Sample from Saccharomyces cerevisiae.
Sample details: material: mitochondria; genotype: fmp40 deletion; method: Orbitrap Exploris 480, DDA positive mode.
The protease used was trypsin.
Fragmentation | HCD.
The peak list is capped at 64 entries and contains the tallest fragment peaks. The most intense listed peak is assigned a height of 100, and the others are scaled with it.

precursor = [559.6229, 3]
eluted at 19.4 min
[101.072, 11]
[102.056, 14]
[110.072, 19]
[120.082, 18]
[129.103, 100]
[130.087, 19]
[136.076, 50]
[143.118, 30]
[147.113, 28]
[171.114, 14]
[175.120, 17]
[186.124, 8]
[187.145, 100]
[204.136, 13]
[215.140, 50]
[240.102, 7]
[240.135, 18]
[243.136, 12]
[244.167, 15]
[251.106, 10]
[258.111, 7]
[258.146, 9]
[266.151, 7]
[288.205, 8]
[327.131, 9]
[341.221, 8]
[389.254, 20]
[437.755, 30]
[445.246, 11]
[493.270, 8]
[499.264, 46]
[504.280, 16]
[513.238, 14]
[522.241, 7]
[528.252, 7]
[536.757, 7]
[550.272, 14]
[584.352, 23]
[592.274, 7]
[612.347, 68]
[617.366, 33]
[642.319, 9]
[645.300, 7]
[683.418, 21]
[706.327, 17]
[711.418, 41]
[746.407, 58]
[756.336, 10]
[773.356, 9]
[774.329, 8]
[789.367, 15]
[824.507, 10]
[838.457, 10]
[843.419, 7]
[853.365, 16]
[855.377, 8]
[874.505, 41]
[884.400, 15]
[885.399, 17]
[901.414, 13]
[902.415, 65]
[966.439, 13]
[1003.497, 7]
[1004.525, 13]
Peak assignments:
- y1, 147.11
- y5, 445.25
- y6, 592.27
- y7, 706.33
- y8, 853.37
- y9, 966.44
- b5, 499.26
- b6, 612.35
- b7, 711.42
- b8, 824.51
- y1-H2O, 129.10
- y1-NH3, 130.09
- y7-CH4SO, 642.32
- a6, 584.35
Proposed peptide: RSPTGIVLM[Oxidation]NM[Oxidation]GGPSK
How sure: 99%
Molecular formula: C69H121N21O23S2; Calculated mass: 1675.8386 Da; Precursor mass error: +4.9 ppm; Share of listed intensity explained: 30%; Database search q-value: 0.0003; Protein: Ferrochelatase, mitochondrial (HEM15, P16622); Protein positions: 36-51; Organism: Saccharomyces cerevisiae; Order taken from the database: R1-G5, G12-S15